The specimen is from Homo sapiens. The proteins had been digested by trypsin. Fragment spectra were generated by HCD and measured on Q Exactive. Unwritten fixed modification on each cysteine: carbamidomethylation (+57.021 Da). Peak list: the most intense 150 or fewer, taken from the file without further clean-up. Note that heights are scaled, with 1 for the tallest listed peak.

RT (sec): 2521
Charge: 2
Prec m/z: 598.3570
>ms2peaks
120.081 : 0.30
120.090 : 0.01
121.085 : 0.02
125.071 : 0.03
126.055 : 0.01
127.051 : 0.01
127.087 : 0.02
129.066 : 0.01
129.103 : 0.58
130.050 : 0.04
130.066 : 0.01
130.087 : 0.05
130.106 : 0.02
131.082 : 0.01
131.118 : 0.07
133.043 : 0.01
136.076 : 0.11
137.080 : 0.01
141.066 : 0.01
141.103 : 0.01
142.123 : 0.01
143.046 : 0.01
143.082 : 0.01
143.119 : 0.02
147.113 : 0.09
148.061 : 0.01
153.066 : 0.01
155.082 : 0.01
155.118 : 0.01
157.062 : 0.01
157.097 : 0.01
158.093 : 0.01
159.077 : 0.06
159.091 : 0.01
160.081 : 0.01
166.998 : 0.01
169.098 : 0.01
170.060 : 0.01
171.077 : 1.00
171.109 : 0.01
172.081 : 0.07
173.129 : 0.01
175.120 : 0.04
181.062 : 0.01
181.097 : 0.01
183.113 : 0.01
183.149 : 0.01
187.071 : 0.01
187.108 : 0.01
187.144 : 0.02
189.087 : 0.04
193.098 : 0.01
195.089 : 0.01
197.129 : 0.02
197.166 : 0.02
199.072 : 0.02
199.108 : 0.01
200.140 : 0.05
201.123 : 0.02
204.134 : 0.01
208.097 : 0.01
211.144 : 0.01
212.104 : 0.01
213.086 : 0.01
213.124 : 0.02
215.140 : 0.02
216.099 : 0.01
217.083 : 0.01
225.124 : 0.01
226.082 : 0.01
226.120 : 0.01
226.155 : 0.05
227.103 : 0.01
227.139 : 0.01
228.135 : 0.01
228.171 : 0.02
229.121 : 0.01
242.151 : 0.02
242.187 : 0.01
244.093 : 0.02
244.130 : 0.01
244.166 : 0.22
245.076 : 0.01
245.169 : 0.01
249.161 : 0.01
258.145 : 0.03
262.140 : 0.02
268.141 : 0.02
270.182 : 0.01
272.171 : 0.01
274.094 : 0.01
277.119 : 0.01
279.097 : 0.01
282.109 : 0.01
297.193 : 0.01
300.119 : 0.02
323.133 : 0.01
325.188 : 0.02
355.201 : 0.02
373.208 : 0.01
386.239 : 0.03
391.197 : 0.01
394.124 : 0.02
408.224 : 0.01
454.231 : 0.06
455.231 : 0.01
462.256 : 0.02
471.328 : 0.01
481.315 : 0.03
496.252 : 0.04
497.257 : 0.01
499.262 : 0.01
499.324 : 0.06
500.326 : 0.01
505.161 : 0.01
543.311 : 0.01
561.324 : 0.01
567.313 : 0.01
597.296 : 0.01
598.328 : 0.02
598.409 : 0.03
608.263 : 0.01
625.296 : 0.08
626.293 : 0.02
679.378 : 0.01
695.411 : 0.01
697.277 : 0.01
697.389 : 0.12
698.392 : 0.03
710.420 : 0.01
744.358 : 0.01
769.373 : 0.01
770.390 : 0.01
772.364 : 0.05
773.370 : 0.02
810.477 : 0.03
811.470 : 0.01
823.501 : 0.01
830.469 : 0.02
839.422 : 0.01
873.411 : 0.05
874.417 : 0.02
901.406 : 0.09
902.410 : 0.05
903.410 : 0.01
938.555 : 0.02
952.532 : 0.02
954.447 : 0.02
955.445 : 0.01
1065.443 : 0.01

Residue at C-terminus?
The residue is lysine (K).

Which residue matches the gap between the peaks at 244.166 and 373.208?
The gap is 129.042, which matches glutamate (E), residue mass 129.043.

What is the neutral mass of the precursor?
1194.699 Da, obtained as 2 × (m/z − 1.00728).

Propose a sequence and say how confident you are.
#1 TGVKLPGGLEPK, probability 99%

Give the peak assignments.
129.10 = y1-H2O, 130.09 = y1-NH3, 131.08 = a2, 141.07 = b2-H2O, 147.11 = y1, 159.08 = b2, 160.08 = b2 iso1, 226.16 = y2-H2O, 227.14 = y2-NH3, 244.17 = y2, 245.17 = y2 iso1, 258.15 = b3, 355.20 = y3-H2O, 373.21 = y3, 386.24 = b4, 471.33 = a5, 481.32 = b5-H2O, 499.32 = b5, 500.33 = b5 iso1, 543.31 = y5, 679.38 = y7-H2O, 697.39 = y7, 698.39 = y7 iso1, 710.42 = b8, 810.48 = y8, 823.50 = b9, 938.56 = y9

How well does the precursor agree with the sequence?
theoretical_mz=598.3559; error=+1.9 ppm.

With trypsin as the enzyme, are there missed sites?
No cut occurred after K4, so the count is 1.

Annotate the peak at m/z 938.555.
That peak, m/z 938.555, is y9: the last 9 residues (KLPGGLEPK), charge 1+.

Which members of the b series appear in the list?
b2, b3, b4, b5, b8 and b9.